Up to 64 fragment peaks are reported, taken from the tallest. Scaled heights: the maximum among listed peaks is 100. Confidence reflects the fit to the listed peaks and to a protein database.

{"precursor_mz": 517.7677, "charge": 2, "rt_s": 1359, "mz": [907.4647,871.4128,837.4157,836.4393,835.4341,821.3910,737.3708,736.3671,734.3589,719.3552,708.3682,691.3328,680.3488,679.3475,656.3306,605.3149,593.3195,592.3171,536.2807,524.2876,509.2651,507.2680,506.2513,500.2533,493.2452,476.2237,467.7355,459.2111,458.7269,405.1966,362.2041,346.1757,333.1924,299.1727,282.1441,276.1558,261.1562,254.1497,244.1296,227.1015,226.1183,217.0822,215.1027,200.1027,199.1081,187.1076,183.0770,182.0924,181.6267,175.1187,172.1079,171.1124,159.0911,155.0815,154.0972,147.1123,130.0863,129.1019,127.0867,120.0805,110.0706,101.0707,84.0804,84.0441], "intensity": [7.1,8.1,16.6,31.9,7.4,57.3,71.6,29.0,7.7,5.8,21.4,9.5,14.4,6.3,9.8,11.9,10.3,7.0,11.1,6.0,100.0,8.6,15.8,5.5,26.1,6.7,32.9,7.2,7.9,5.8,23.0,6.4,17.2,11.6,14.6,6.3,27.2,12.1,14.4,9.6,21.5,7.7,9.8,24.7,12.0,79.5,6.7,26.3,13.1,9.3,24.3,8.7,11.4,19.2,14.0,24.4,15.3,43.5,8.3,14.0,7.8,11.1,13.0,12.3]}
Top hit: QAVGSVMTNK
Probability correct: 99%
Alternatives: none close
Molecular formula: C42H75N13O15S
Theoretical neutral mass: 1033.5226 Da
Bonds covered: 8 of 9
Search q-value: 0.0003
Specificity: one end was not made by the enzyme
Peak labels:
  84.04 imm Q-NH3
  84.08 imm K-NH3
  101.07 a1+
  129.10 y1-H2O+
  130.09 y1-NH3+
  147.11 y1+
  172.11 a2+
  182.09 b2-H2O+
  183.08 b2-NH3+
  200.10 b2+
  244.13 y2-NH3+
  261.16 y2+
  282.14 b3-NH3+
  299.17 b3+
  362.20 y3+
  476.22 y4-NH3+
  493.25 y4+
  524.29 b6-H2O+
  592.32 y5+
  679.35 y6+
  736.37 y7+
  835.43 y8+

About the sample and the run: Species of origin: Arabidopsis thaliana. Conditions of this sample: genotype: DCS2 overexpression (YFP tag); treatment: immunoprecipitation bait DCS2 (YFP tag). Proteins were subjected to digestion with trypsin. The mass spectrometer used was Orbitrap Fusion, with HCD as the fragmentation method.